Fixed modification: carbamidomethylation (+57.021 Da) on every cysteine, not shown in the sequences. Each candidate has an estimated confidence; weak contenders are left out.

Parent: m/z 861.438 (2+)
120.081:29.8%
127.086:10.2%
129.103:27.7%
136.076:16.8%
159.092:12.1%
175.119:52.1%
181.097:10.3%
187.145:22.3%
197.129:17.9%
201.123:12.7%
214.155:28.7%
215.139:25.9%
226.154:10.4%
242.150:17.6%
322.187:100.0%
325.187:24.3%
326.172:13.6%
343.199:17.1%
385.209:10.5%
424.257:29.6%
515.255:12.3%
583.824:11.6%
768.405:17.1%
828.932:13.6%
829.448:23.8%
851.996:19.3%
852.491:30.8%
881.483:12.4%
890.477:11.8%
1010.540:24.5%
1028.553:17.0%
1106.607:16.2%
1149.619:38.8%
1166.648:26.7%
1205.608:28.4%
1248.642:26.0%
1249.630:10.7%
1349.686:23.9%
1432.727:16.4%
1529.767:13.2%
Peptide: KPM[Oxidation]TGYFLFLADFR, probability 99%
Molecular formula: C83H120N18O20S; Explained intensity: 42%; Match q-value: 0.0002
Marked peaks:
- y2, 322.187
- y1, 175.119
- F immonium, 120.081
- y10, 1248.642
- y8-H2O, 1010.540
- y11, 1349.686
- y6, 768.405
- y8, 1028.553
- Y immonium, 136.076
- y12-CH4SO, 1432.727
- b13-H2O, 1529.767
- y7, 881.483
- b8-CH4SO, 890.477
- b2, 226.154

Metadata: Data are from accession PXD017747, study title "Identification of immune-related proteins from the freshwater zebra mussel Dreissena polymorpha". In terms of species, the sample is from Dreissena polymorpha. Protease for the digest: trypsin. Instrument: Q Exactive HF.